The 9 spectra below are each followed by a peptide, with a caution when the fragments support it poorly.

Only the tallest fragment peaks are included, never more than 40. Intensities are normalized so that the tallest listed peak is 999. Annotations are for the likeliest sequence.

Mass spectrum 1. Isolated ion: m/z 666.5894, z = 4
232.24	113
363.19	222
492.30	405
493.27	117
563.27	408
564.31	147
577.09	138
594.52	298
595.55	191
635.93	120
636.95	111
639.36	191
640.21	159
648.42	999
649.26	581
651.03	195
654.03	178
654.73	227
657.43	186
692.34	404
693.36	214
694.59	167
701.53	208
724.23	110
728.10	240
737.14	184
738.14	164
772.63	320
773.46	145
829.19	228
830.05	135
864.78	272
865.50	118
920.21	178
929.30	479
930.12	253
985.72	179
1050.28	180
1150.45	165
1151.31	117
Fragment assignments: 232.24 y(2); 363.19 y(3); 492.30 y(4); 563.27 y(5); 692.34 y(6); 594.52 b(11)^2+; 651.03 b(12)^2+; 701.53 b(13)^2+; 737.14 b(14)^2+; 772.63 b(15)^2+; 829.19 b(16)^2+; 864.78 b(17)^2+; 929.30 b(18)^2+; 985.72 b(19)^2+; 1050.28 b(20)^2+; 1150.45 b(22)^2+; 728.10 b(14)-H2O^2+; 920.21 b(18)-H2O^2+; 493.27 y(4) M+1; 564.31 y(5) M+1; 693.36 y(6) M+1
Candidate peptides:
1. ALDSETLDKDVLTAALAELEAEMGR as its M+2 isotope (99%)

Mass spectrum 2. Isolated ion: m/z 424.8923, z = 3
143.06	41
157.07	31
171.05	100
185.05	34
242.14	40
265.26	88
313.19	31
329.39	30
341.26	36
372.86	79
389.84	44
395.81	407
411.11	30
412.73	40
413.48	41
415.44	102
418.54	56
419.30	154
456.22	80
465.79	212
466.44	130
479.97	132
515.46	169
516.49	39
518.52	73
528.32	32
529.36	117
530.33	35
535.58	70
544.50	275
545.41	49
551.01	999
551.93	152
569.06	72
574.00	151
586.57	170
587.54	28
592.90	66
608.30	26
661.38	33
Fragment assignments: 529.36 y(5); 265.26 y(5)^2+; 329.39 y(6)^2+; 479.97 y(9)^2+; 544.50 y(10)^2+; 592.90 y(11)^2+; 395.81 y(11)^3+; 185.05 b(2); 528.32 b(5); 411.11 b(4)-H2O; 530.33 y(5) M+1
Candidate peptides:
1. SPEDVSKPSGLR as its M+1 isotope (99%)

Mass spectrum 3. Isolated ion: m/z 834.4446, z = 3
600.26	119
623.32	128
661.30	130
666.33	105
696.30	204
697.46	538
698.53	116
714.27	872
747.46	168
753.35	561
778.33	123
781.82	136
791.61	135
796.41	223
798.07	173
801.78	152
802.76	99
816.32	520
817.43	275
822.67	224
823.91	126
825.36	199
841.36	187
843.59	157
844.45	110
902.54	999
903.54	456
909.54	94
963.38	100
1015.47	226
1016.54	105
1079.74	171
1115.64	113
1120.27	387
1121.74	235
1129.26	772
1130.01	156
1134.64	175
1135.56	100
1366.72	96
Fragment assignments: 697.46 y(6); 909.54 y(8); 1134.64 y(10); 781.82 y(14)^2+; 841.36 b(8); 1366.72 b(13); 796.41 b(15)^2+; 902.54 b(17)^2+; 1079.74 b(20)^2+; 1129.26 b(21)^2+; 1120.27 b(21)-H2O^2+; 600.26 b(6) or y(5); 753.35 y(13)^2+ or b(21)^3+; 1015.47 b(19)^2+ or y(18)^2+; 698.53 y(6) M+1; 1135.56 y(10) M+1
Candidate peptides:
1. TRGVGELKPGENQPQPDPEKVPK as its M+1 isotope (99%)

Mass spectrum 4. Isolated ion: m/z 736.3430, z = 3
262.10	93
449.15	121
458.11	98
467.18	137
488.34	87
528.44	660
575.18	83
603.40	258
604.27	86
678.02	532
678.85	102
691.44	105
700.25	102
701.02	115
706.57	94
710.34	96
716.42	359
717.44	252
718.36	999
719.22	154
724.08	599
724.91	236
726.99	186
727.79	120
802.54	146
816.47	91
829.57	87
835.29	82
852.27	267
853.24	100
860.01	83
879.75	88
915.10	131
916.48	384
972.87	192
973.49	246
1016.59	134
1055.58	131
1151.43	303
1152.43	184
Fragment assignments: 262.10 y(2); 488.34 y(4); 603.40 y(5); 716.42 y(6); 829.57 y(7); 1055.58 y(9); 528.44 y(9)^2+; 678.02 y(12)^2+; 816.47 y(14)^2+; 575.18 b(6); 852.27 b(8); 1151.43 b(11); 802.54 b(15)^2+; 860.01 b(16)^2+; 916.48 b(17)^2+; 972.87 b(18)^2+; 1016.59 b(19)^2+; 835.29 b(8)-NH3; 604.27 y(5) M+1; 853.24 b(8) M+1; 1152.43 b(11) M+1
Candidate peptides:
1. DGGDTEYNPSDPEIIDLLSR as its M+1 isotope (90%)

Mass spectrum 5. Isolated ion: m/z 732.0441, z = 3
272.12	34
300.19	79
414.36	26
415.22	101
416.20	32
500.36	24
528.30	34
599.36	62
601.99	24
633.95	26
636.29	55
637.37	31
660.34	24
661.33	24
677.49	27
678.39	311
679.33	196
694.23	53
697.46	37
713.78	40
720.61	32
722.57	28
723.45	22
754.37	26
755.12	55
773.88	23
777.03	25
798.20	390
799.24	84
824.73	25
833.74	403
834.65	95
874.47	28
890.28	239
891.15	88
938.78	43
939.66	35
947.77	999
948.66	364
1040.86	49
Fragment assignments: 414.36 y(4); 697.46 y(13)^2+; 754.37 y(14)^2+; 798.20 y(15)^2+; 833.74 y(16)^2+; 947.77 y(18)^2+; 300.19 b(2); 415.22 b(3); 528.30 b(4); 599.36 b(5); 272.12 a(2); 890.28 y(17)^2+ or b(16)^2+; 416.20 b(3) M+1
Candidate peptides:
1. LWDLASNQAVQVAMHDAPVK as its M+1 isotope (90%)

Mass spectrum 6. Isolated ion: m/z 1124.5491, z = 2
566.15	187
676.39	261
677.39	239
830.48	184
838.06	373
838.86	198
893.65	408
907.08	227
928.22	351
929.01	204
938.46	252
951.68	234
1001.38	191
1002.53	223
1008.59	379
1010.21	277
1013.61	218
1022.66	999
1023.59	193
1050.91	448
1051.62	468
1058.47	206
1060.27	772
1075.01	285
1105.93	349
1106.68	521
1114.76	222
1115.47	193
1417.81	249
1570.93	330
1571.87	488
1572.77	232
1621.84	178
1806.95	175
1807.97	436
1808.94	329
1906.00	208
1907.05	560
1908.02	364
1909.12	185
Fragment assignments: 830.48 y(8); 1002.53 y(10); 1570.93 y(16); 928.22 y(19)^2+; 1058.47 y(21)^2+; 676.39 b(6); 1001.38 b(9); 1806.95 b(18); 1906.00 b(19); 1114.76 parent-H2O^2+
Candidate peptides:
1. MPYAGRPPMAATATGFGEVHGK as its M+2 isotope (90%)

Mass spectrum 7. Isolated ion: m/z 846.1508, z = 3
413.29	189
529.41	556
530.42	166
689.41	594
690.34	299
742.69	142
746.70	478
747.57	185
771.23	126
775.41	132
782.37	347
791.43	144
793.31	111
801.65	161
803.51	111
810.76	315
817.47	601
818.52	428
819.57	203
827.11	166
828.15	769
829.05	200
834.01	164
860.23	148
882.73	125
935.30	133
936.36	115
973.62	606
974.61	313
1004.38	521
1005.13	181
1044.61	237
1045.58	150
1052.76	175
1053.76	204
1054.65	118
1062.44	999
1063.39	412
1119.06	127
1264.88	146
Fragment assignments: 529.41 y(5); 689.41 y(6); 817.47 y(7); 973.62 y(9); 1044.61 y(10); 742.69 y(14)^2+; 1062.44 y(21)^2+; 1119.06 y(22)^2+; 413.29 b(4); 882.73 b(9); 1264.88 b(13); 746.70 b(15)^2+; 782.37 b(16)^2+; 810.76 b(17)^2+; 860.23 b(18)^2+; 1004.38 b(20)^2+; 801.65 b(17)-H2O^2+; 1052.76 b(11) or b(21)^2+; 530.42 y(5) M+1; 690.34 y(6) M+1; 974.61 y(9) M+1; 1045.58 y(10) M+1
Candidate peptides:
1. VSLLPTGTIGLLVNLAGVQC[+57.0215]PSLGR as its M+1 isotope (80%)
2. VSLLPTGTIGLLVN[+0.9840]LAGVQC[+57.0215]PSLGR (10%)

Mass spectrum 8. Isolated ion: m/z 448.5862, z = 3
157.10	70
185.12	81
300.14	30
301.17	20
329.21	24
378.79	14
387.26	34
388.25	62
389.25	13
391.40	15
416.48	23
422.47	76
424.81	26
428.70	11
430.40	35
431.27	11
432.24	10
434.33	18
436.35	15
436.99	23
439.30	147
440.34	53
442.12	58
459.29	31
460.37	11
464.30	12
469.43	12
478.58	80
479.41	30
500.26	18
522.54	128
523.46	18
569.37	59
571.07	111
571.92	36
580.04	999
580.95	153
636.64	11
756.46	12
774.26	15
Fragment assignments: 388.25 y(3); 459.29 y(4); 422.47 y(7)^2+; 522.54 y(9)^2+; 580.04 y(10)^2+; 185.12 b(2); 300.14 b(3); 387.26 b(4); 756.46 b(7); 569.37 y(5)-H2O; 571.07 y(10)-H2O^2+; 478.58 b(9)^2+ or y(8)^2+; 389.25 y(3) M+1; 460.37 y(4) M+1
Candidate peptides:
1. ALDSLKQQAVNR as its M+1 isotope (99%)

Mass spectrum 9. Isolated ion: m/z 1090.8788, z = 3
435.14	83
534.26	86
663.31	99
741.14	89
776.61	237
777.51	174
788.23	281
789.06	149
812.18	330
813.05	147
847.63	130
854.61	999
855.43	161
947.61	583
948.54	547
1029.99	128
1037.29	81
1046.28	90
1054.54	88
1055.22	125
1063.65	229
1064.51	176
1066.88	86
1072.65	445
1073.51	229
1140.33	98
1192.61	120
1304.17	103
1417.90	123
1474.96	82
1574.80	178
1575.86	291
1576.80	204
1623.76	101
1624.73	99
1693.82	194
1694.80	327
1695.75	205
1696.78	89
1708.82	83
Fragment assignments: 435.14 y(3); 534.26 y(4); 663.31 y(5); 1192.61 y(10); 1574.80 y(14); 788.23 y(14)^2+; 741.14 b(18)^2+; 812.18 b(20)^2+; 1693.82 b(21); 847.63 b(21)^2+; 1063.65 b(14)-H2O; 776.61 b(19)^2+ or y(6); 1064.51 b(14)-H2O M+1
Candidate peptides:
1. SGTGPAGPAAGTGVQAAEAAAPLTADSDVLEVLM[+15.9949]R as its M+3 isotope (55%)
2. SGTGPAGPAAGTGVQ[+0.9840]AAEAAAPLTADSDVLEVLM[+15.9949]R as its M+2 isotope (5%)

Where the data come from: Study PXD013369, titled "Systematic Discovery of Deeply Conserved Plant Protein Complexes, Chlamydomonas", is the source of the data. Material from Chlamydomonas reinhardtii was analysed. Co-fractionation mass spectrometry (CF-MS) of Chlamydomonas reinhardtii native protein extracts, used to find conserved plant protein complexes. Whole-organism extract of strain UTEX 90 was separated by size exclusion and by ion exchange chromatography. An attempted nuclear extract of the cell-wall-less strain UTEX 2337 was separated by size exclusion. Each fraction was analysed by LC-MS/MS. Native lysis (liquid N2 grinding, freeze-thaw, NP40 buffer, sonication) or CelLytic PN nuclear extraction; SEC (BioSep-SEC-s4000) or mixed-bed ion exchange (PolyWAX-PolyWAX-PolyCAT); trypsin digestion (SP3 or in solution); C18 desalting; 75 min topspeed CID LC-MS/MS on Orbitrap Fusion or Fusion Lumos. Peptides were generated by digestion with trypsin. Low-resolution MS/MS; allow 0.5 m/z on fragment masses.